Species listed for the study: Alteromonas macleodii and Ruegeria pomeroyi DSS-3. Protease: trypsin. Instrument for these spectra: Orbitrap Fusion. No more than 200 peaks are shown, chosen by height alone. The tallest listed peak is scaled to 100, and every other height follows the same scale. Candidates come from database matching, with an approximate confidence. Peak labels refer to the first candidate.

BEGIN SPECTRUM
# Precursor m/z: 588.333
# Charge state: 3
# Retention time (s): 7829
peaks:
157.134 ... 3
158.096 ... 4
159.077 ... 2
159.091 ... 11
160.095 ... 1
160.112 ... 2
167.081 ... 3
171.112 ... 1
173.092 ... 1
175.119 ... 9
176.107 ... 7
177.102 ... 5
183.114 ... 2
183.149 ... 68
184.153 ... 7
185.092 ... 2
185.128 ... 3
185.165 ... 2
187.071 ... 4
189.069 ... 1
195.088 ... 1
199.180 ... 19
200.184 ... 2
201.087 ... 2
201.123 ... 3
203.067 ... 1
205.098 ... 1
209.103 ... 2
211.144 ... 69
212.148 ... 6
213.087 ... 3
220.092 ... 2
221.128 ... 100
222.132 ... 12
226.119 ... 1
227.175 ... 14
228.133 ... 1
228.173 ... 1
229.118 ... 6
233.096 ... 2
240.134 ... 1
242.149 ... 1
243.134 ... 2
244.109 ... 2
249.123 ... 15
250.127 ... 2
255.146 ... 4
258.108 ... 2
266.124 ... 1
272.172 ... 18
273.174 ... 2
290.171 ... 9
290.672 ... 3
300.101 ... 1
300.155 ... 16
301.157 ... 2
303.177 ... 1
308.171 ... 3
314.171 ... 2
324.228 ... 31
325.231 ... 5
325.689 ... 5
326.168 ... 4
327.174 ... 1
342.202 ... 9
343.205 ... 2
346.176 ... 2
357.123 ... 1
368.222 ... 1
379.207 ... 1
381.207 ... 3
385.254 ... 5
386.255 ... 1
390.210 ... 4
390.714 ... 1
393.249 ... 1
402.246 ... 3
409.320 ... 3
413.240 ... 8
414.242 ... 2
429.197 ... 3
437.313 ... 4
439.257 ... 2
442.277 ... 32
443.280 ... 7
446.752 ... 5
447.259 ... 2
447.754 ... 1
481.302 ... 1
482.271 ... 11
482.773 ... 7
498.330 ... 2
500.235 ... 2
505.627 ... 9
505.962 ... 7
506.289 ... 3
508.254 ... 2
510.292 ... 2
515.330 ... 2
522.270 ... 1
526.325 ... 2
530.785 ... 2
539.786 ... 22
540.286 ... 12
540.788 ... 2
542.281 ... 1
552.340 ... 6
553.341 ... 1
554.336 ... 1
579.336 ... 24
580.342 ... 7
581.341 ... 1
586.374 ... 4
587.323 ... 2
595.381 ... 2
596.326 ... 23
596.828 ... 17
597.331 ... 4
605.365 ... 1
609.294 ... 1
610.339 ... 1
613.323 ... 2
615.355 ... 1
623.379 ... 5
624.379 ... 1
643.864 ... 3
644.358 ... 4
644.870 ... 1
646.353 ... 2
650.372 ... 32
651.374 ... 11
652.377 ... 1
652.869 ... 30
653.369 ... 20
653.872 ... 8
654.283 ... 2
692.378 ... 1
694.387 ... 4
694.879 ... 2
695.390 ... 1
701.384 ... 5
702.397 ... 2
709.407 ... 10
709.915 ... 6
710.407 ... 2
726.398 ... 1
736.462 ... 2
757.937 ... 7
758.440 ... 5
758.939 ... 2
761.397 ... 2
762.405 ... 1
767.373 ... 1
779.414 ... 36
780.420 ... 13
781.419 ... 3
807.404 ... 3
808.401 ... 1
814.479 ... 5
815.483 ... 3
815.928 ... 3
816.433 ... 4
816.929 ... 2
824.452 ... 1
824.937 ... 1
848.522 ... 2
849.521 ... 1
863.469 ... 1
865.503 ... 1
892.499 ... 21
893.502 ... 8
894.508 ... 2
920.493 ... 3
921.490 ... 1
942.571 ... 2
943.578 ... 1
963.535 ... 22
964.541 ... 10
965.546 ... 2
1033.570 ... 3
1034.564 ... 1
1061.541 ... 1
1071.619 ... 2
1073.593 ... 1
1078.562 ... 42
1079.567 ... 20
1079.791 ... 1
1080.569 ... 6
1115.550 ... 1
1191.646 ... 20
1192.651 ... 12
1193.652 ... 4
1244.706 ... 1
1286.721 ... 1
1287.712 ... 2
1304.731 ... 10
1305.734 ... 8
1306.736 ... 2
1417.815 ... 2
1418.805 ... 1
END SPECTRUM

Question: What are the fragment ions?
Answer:
| m/z | ion |
|---|---|
| 157.13 | int(AL-CO) |
| 159.08 | int(DA-CO) |
| 171.11 | int(GL) |
| 173.09 | int(EA-CO) |
| 175.12 | y1 |
| 183.15 | int(PL-CO) |
| 184.15 | int(PL-CO) M+1 |
| 185.13 | int(AL) |
| 187.07 | int(DA) |
| 195.09 | int(HG) |
| 199.18 | int(LL-CO) |
| 200.18 | int(LL-CO) M+1 |
| 201.09 | int(EA) |
| 201.12 | int(LD-CO) |
| 209.10 | int(AH) |
| 211.14 | int(PL) |
| 212.15 | int(PL) M+1 |
| 221.13 | a2 |
| 222.13 | a2 M+1 |
| 227.18 | int(LL) |
| 229.12 | int(LD) |
| 243.13 | int(LE) |
| 249.12 | b2 |
| 250.13 | b2 M+1 |
| 255.15 | y2-NH3 |
| 266.12 | int(AHG) |
| 272.17 | y2 |
| 273.17 | y2 M+1 |
| 290.17 | y5(2+) |
| 290.67 | y5(2+) M+1 |
| 300.16 | int(LDA) |
| 301.16 | int(LDA) M+1 |
| 308.17 | int(HGL) |
| 314.17 | int(ALE) |
| 324.23 | int(PLL) |
| 325.23 | int(PLL) M+1 |
| 325.69 | y6(2+) |
| 342.20 | int(LLD) |
| 343.21 | int(LLD) M+1 |
| 346.18 | b3 |
| 379.21 | int(AHGL) |
| 381.21 | y7-H2O(2+) |
| 385.25 | y3 |
| 386.26 | y3 M+1 |
| 390.21 | y7(2+) |
| 390.71 | y7(2+) M+1 |
| 413.24 | int(LLDA) |
| 414.24 | int(LLDA) M+1 |
| 429.20 | int(DALE) |
| 437.31 | int(PLLL) |
| 442.28 | y4 |
| 443.28 | y4 M+1 |
| 446.75 | y8(2+) |
| 482.27 | y9(2+) |
| 482.77 | y9(2+) M+1 |
| 505.63 | y14(3+) |
| 505.96 | y14(3+) M+1 |
| 530.79 | y10-H2O(2+) |
| 539.79 | y10(2+) |
| 540.29 | y10(2+) M+1 |
| 540.79 | y10(2+) M+2 |
| 552.34 | int(PLLLD) |
| 553.34 | int(PLLLD) M+1 |
| 554.34 | b5-H2O |
| 579.34 | y5 |
| 580.34 | y5 M+1 |
| 581.34 | y5 M+2 |
| 596.33 | y11(2+) |
| 596.83 | y11(2+) M+1 |
| 597.33 | y11(2+) M+2 |
| 623.38 | int(PLLLDA) |
| 624.38 | int(PLLLDA) M+1 |
| 643.86 | y12-H2O(2+) |
| 644.36 | y12-NH3(2+) |
| 650.37 | y6 |
| 651.37 | y6 M+1 |
| 652.38 | y6 M+2 |
| 652.87 | y12(2+) |
| 653.37 | y12(2+) M+1 |
| 653.87 | y12(2+) M+2 |
| 709.41 | y13(2+) |
| 709.92 | y13(2+) M+1 |
| 757.94 | y14(2+) |
| 758.44 | y14(2+) M+1 |
| 758.94 | y14(2+) M+2 |
| 761.40 | y7-H2O |
| 762.41 | y7-H2O M+1 |
| 779.41 | y7 |
| 780.42 | y7 M+1 |
| 781.42 | y7 M+2 |
| 892.50 | y8 |
| 893.50 | y8 M+1 |
| 894.51 | y8 M+2 |
| 963.54 | y9 |
| 964.54 | y9 M+1 |
| 965.55 | y9 M+2 |
| 1061.54 | y10-NH3 |
| 1078.56 | y10 |
| 1079.57 | y10 M+1 |
| 1080.57 | y10 M+2 |
| 1191.65 | y11 |
| 1192.65 | y11 M+1 |
| 1193.65 | y11 M+2 |
| 1286.72 | y12-H2O |
| 1287.71 | y12-NH3 |
| 1304.73 | y12 |
| 1305.73 | y12 M+1 |
| 1306.74 | y12 M+2 |
| 1417.82 | y13 |

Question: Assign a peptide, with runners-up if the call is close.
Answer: TFPLLLDALEAHGLPR [99%]